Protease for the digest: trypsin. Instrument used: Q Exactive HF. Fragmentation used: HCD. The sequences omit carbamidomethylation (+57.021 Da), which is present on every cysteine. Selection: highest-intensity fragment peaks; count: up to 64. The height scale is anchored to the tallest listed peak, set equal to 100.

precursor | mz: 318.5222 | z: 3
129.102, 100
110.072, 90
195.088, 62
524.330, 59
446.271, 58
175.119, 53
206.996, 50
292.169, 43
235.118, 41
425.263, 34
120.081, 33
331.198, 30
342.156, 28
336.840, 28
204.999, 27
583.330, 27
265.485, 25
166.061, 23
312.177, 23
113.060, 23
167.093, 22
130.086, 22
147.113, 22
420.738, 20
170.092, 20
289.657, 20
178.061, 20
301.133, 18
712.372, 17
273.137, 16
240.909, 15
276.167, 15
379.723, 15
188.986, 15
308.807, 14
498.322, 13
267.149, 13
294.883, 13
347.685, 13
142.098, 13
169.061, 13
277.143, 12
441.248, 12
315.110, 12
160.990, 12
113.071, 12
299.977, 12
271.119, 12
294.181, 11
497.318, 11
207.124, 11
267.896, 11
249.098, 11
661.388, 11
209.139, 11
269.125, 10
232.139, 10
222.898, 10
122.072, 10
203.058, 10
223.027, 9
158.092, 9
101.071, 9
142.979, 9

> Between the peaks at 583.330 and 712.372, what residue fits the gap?
Gap 129.042: glutamate (E), residue mass 129.043.

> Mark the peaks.
imm(H) = 110.072 | y4 = 446.271 | y1 = 175.119 | y5^2 = 292.169 | y5 = 583.330 | y7^2 = 420.738 | y6 = 712.372 | y2 = 276.167 | y6-H2O^2 = 347.685 | y1-NH3 = 158.092

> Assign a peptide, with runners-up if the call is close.
1. LKEHGLTR | 99%

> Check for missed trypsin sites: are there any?
1, namely after K2.

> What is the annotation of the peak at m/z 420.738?
The peak at m/z 420.738 is y7^2: the last 7 residues (KEHGLTR), charge 2+.

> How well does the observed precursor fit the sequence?
The theoretical value, m/z 318.5224, yields a relative error of -0.7 ppm.